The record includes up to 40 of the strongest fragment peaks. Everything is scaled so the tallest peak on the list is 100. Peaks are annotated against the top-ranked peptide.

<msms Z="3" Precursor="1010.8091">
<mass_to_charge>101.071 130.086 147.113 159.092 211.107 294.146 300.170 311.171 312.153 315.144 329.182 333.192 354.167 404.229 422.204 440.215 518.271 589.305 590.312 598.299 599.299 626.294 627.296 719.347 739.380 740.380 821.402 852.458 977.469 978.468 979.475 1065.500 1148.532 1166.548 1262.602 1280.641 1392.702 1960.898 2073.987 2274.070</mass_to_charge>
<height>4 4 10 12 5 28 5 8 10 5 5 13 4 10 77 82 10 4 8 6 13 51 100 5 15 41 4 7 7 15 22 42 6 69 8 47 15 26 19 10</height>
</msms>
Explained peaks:
ion	m/z
immonium Q	101.071
y1-NH3	130.086
y1	147.113
immonium W	159.092
b3	354.167
y17	1960.898
y18	2073.987
Peptide: (pyro)-QIEQM(ox)QSLISDAEERGEQALQDAWQK
Conf.: low, 60%
Also possible: another sequence or form - low, 40%
Neutral mass: 3029.405 Da

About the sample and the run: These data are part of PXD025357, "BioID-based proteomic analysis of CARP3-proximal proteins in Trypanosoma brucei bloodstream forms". The sample analysed here came from Trypanosoma brucei. The study asks which proteins lie close to the flagellar tip protein CARP3, which is needed for social motility and tsetse fly salivary gland colonization in Trypanosoma brucei. Conditions of this sample: material: cells; time: bloodstream form. The peptides come from proteins digested with trypsin. Instrument: Q Exactive. Processing: isotope clusters collapsed and converted to charge 1; other peaks left as measured.